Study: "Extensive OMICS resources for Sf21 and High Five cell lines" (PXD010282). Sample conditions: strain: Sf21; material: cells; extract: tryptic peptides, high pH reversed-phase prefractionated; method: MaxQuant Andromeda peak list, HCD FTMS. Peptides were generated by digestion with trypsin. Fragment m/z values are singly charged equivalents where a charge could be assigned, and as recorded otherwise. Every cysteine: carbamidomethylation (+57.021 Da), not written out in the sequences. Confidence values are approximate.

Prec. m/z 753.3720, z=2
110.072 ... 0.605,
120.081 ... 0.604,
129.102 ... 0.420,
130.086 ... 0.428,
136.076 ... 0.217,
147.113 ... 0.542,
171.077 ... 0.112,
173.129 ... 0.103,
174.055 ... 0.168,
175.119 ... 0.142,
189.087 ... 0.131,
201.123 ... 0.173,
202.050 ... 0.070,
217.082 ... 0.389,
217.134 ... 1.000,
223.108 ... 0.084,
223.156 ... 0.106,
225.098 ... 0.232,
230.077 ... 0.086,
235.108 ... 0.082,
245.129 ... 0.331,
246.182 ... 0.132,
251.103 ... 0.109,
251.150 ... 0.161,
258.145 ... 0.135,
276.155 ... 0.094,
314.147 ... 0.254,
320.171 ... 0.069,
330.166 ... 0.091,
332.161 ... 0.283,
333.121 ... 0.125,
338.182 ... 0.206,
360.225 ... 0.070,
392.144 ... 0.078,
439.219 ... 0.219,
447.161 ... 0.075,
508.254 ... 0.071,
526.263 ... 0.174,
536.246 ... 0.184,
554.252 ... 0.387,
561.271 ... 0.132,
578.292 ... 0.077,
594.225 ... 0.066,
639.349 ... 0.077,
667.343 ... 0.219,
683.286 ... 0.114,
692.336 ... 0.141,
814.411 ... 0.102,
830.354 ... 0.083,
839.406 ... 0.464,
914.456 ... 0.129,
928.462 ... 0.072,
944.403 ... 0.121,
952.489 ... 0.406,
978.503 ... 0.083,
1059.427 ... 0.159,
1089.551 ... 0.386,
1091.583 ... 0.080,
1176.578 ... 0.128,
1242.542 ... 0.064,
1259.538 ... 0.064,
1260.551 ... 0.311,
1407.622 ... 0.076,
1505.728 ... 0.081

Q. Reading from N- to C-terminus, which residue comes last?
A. Lysine, K.

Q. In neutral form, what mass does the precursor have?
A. The m/z less the proton mass (1.00728), all multiplied by 2, is 1504.729 Da.

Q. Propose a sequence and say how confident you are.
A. TDLSHLFNW[Dioxidation]NVK, probability 0.90

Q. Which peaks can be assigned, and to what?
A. 110.072 [Imm-H]; 120.081 [Imm-F]; 129.102 [y_1-H2O]; 130.086 [y_1-NH3]; 147.113 [y_1]; 173.129 [int(LS-CO)]; 189.087 [a_2]; 201.123 [int(LS)]; 217.082 [b_2]; 223.156 [int(HL-CO)]; 225.098 [int(SH)]; 246.182 [y_2]; 251.150 [int(HL)]; 320.171 [int(LSH-H2O)]; 330.166 [b_3]; 333.121 [int(NW[Dioxidation])]; 338.182 [int(LSH)]; 360.225 [y_3]; 447.161 [int(NW[Dioxidation]N)]; 526.263 [a_5]; 536.246 [b_5-H2O]; 554.252 [b_5]; 561.271 [y_4-NH3]; 578.292 [y_4]; 639.349 [a_6]; 667.343 [b_6]; 692.336 [y_5]; 814.411 [b_7]; 839.406 [y_6]; 928.462 [b_8]; 952.489 [y_7]; 1089.551 [y_8]; 1176.578 [y_9]

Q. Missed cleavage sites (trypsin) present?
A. Zero.

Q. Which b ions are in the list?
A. b2, b3, b5, b6, b7 and b8.

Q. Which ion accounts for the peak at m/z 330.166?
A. Peak at m/z 330.166, assigned b_3: the first 3 residues (TDL), charge 1+.